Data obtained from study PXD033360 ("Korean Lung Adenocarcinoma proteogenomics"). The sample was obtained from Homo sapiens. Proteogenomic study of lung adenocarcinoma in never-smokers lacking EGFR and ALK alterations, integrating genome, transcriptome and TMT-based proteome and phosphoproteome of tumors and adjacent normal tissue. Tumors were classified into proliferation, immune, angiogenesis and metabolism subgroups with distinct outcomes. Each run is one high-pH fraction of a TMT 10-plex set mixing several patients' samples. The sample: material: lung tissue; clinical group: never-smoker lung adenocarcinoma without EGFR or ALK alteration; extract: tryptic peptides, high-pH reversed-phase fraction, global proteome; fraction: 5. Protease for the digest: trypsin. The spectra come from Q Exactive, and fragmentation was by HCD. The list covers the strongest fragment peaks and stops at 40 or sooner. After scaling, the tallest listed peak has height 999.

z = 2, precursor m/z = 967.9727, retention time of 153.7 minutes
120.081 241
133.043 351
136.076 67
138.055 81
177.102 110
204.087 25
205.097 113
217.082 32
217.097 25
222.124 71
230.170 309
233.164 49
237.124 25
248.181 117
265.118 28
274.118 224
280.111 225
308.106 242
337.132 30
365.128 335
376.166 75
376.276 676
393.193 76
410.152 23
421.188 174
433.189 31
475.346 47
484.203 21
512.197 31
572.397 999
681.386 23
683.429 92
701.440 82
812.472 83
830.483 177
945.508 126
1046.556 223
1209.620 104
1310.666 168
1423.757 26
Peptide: GFC(+57.02)FITYTDEEPVK(+229.16) (confidence 0.99)
PTMs: carbamidomethylation on C3 and a TMT 6/10/11-plex tag on K14 | Monoisotopic mass: 1933.9335 Da | Error: -1.3 ppm | Intensity explained: 86% | Cleavages seen: 12 of 13 | Species: Homo sapiens
What each peak is:
- immonium F, 120.081
- immonium C(cam), 133.043
- immonium Y, 136.076
- a2, 177.102
- b2, 205.097
- internal TD, 217.082
- tag ion, 230.170
- internal TY-CO, 237.124
- internal TY, 265.118
- internal FC(+57.02)-CO, 280.111
- internal FC(+57.02), 308.106
- a3, 337.132
- b3, 365.128
- y1, 376.276
- internal C(+57.02)FI, 421.188
- y2, 475.346
- a4, 484.203
- b4, 512.197
- y3, 572.397
- y4-H2O, 683.429
- y4, 701.440
- y5-H2O, 812.472
- y5, 830.483
- y6, 945.508
- y7, 1046.556
- y8, 1209.620
- y9, 1310.666
- y10, 1423.757